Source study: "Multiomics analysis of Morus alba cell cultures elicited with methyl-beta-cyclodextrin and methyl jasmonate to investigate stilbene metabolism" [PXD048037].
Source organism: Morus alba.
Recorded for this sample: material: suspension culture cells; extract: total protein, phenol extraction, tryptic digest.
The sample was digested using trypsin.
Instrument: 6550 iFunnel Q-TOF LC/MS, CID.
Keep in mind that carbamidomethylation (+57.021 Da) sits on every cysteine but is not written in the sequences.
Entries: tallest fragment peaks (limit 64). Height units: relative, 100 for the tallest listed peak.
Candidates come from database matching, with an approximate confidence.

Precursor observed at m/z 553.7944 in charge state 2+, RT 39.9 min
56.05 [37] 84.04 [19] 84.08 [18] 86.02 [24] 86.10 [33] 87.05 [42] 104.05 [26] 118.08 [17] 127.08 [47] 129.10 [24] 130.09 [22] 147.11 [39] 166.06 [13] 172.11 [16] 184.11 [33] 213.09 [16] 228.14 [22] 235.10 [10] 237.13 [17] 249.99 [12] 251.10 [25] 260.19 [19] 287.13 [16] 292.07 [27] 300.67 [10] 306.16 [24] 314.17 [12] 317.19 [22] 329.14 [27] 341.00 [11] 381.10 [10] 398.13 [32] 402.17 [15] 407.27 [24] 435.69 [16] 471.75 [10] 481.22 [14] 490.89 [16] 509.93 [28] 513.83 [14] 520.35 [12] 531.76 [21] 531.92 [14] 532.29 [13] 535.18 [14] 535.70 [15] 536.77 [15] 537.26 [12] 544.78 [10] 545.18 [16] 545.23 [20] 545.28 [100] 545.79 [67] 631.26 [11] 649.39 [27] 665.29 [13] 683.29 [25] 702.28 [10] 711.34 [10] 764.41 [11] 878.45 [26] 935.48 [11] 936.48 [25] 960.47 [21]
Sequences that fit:
- K[Carbamyl]GNDEIFIK - 0.85
PTMs: carbamylation on K1; Molecular formula: C49H79N13O16; Monoisotopic mass: 1105.5768 Da; Mass error: -2.3 ppm; Intensity explained: 35%; Protein match: Hyaluronan/mRNA-binding protein domain-containing protein (L484_024026, W9RPW5); Position in protein: 303-311; Observed mass: 1105.574 Da
Interpreted peaks: E-H2O immonium 84.04, K-NH3 immonium 84.08, L/I immonium 86.10, N immonium 87.05, y1-H2O 129.10, y1-NH3 130.09, y1 147.11, y2 260.19, y3 407.27, y4 520.35, precursor-H2O^2+ 544.78, precursor-NH3^2+ 545.28, y5 649.39, b6-NH3 683.29, y6 764.41, y7 878.45, y8 935.48, b8 960.47